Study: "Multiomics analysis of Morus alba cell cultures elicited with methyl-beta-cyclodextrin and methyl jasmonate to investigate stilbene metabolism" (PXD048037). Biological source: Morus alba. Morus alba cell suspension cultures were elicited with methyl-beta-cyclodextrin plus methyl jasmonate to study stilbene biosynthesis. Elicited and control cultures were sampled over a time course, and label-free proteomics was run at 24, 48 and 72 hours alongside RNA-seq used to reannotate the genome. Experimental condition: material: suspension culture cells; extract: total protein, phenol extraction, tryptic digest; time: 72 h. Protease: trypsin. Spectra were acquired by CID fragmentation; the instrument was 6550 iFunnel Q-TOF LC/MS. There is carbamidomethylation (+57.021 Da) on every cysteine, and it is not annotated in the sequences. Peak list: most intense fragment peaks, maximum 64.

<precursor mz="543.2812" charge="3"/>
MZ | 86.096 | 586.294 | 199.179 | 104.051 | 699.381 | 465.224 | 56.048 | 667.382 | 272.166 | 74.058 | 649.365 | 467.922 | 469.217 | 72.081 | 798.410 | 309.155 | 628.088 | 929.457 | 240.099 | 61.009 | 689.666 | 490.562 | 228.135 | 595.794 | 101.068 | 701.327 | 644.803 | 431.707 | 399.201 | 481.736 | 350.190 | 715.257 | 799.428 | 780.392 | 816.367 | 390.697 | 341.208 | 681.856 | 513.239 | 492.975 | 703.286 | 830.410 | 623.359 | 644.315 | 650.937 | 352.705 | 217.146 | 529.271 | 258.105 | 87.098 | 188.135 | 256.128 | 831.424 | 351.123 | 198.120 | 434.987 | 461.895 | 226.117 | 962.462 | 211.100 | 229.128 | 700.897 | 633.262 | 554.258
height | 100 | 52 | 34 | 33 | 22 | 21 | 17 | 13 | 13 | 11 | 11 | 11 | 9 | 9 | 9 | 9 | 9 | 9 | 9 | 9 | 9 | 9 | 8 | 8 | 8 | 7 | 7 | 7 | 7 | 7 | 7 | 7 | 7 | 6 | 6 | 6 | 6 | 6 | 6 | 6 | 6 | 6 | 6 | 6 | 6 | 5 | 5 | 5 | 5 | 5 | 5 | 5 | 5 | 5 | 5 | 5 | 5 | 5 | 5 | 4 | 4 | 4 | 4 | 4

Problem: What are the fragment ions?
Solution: 86.096 (immonium L/I), 87.098 (immonium L/I 13C), 104.051 (immonium M), 199.179 (a_2), 226.117 (int. PQ), 228.135 (int. IN), 350.190 (y_6++), 529.271 (y_4), 586.294 (y_5), 595.794 (y_10++), 644.315 (y_11++), 649.365 (b_6-H2O), 667.382 (b_6), 699.381 (y_6), 701.327 (y_12++), 780.392 (b_7-H2O), 798.410 (b_7), 830.410 (y_7), 929.457 (b_8)

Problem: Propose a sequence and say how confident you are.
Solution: LINPQTMMLGQEPR (confidence 0.99)

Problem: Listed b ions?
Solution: b6, b7 and b8.

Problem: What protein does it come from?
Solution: 26S proteasome non-ATPase regulatory subunit 14 (L484_003377, W9R085, Morus notabilis), residues 163 to 176.